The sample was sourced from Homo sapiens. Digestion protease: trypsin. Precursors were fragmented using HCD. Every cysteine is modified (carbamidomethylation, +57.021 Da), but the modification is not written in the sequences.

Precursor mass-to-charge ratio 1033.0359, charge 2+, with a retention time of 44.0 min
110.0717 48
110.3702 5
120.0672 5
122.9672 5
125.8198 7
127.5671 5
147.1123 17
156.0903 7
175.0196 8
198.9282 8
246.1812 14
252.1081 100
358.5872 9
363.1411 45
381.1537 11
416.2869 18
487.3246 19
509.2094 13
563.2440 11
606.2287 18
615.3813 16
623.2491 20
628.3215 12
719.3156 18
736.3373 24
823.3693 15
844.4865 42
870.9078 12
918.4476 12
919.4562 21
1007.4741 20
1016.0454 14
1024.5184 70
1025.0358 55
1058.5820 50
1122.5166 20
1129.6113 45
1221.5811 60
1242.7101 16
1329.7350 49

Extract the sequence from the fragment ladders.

The precursor ion (m/z 1033.0359, charge 2+) has a neutral mass of 2064.057 Da.

We read the y series from the C-terminus, starting from water plus a proton (19.018):
y1 147.1123: +128.0945 = K
y2 246.1812: +99.0689 = V
y4 416.2869: +170.1057 = maybe A + V, or G + L/I; order not shown
y5 487.3246: +71.0377 = A
y6 615.3813: +128.0567 = Q
y8 844.4865: +229.1052 = maybe Q + T; order not shown
y10 1058.5820: +214.0955 = maybe D + V; order not shown
y11 1129.6113: +71.0293 = A
y12 1242.7101: +113.0988 = L/I
y13 1329.7350: +87.0249 = S
Taking the last y ion from MH+ leaves 735.33 = a stretch of undetermined residues

b ions: N-terminus first, starting mass one proton (1.007):
b2 252.1081: +251.1008 = maybe H + N; order not shown
b3 381.1537: +129.0456 = E
b4 509.2094: +128.0557 = Q
b5 623.2491: +114.0397 = N
b6 736.3373: +113.0882 = L/I
b7 823.3693: +87.0320 = S
b(n) 1122.5166: +299.1473 = maybe L/I + W; order not shown
b(n) 1221.5811: +99.0645 = V

Joining the ladders at b 1122.5166 and y 1058.5820: 115.03 = D

Combined: {251.1008}EQNLSLADV{229.1052}QA{170.1057}VK. These steps give only the mass of each gap. Mass does not tell L from I, so L stands for either.

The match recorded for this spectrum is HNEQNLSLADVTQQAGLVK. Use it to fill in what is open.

251.1008 Da is HN, whose residues add up to 251.102.
229.1052 Da is TQ, whose residues add up to 229.106.
170.1057 Da is GL, whose residues add up to 170.106.
The whole peptide comes to 2064.060 Da, against 2064.057 measured.

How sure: secure
Matched peaks:
* 110.0717 = imm H
* 147.1123 = y1
* 246.1812 = y2
* 252.1081 = b2
* 363.1411 = b3-18
* 381.1537 = b3
* 416.2869 = y4
* 487.3246 = y5
* 509.2094 = b4
* 606.2287 = b5-17
* 615.3813 = y6
* 623.2491 = b5
* 719.3156 = b6-17
* 736.3373 = b6
* 823.3693 = b7
* 844.4865 = y8
* 918.4476 = b8-18
* 1024.5184 = precursor-17(2+)
* 1058.5820 = y10
* 1122.5166 = b10
* 1129.6113 = y11
* 1221.5811 = b11
* 1242.7101 = y12
* 1329.7350 = y13